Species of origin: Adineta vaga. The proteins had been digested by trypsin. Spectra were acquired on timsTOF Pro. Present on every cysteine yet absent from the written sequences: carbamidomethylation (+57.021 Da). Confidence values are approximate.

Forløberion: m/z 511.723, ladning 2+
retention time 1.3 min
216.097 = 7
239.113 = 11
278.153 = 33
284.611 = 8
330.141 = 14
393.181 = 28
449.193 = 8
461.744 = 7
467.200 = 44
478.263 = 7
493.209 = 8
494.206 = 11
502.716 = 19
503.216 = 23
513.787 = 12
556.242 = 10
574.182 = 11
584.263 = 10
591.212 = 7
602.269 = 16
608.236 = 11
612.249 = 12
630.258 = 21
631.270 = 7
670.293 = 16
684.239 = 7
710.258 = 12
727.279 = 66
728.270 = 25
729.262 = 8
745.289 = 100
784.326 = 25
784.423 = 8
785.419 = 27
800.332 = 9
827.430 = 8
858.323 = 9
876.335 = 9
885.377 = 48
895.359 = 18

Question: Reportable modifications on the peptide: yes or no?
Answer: No modifications to list.

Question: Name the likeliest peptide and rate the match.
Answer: HTNNYDMK, probability 0.99

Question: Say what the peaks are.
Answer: 216.097 [int TN]; 239.113 [b2]; 278.153 [y2]; 330.141 [int TNN]; 393.181 [y3]; 449.193 [b4-H2O]; 467.200 [b4]; 502.716 [precursor-H2O++]; 503.216 [precursor-NH3++]; 556.242 [y4]; 602.269 [a5]; 612.249 [b5-H2O]; 630.258 [b5]; 670.293 [y5]; 727.279 [b6-H2O]; 728.270 [b6-NH3]; 745.289 [b6]; 784.326 [y6]; 858.323 [b7-H2O]; 876.335 [b7]; 885.377 [y7]

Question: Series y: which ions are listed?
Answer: y2, y3, y4, y5, y6 and y7.

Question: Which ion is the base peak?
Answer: The ion b6 gives the peak at m/z 745.289; it corresponds to the first 6 residues (HTNNYD), charge 1+.